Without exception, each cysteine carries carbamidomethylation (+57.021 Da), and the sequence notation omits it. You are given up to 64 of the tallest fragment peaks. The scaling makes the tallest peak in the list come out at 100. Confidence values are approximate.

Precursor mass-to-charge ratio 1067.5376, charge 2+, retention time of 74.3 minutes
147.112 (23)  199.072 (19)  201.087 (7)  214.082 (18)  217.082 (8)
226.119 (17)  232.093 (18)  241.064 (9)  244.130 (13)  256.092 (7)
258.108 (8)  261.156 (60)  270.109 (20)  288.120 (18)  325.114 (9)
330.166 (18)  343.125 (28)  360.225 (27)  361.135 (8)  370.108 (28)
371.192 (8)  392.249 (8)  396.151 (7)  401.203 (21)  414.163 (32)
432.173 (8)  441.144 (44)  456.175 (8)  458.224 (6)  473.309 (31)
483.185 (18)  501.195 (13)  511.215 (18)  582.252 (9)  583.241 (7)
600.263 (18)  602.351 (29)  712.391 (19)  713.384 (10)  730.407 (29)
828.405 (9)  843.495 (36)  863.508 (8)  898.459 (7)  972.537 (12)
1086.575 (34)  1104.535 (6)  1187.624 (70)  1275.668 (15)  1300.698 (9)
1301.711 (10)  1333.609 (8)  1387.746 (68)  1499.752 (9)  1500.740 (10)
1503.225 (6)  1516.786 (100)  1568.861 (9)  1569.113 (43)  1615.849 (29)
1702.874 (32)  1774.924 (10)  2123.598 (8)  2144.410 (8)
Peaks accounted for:
- y1, 147.112
- y2, 261.156
- y3, 360.225
- y4, 473.309
- y5, 602.351
- y6, 730.407
- y7, 843.495
- y8, 972.537
- y9, 1086.575
- y10, 1187.624
- y11, 1300.698
- y12, 1387.746
- y13, 1516.786
- y14, 1615.849
- y15, 1702.874
- b3, 232.093
- b4, 361.135
- b5, 432.173
- y2-NH3, 244.130
- y6-H2O, 712.391
- y6-NH3, 713.384
- y13-NH3, 1499.752
- b3-H2O, 214.082
- b4-H2O, 343.125
- b5-H2O, 414.163
- b6-H2O, 501.195
- b7-H2O, 600.263
- SE-H2O internal, 199.072
- EA internal, 201.087
- SE internal, 217.082
- QE internal, 258.108
- SEA-H2O internal, 270.109
- SEA internal, 288.120
- ESL internal, 330.166
- ELQ internal, 371.192
- LTNE internal, 458.224
- y11 iso1, 1301.711
Proposed sequence: SGSEASVESLTNELQELVNK
Conf.: probable
Modified residues: none | Error: +7.9 ppm | Matched intensity: 72% | Cleavages seen: 17 of 19 | Protein's organism: Schistosoma mansoni

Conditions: Taxon: Schistosoma mansoni. The sample: material: esophageal fragment; time: adult, 45 days after mouse infection. The protein sample was treated with trypsin for digestion.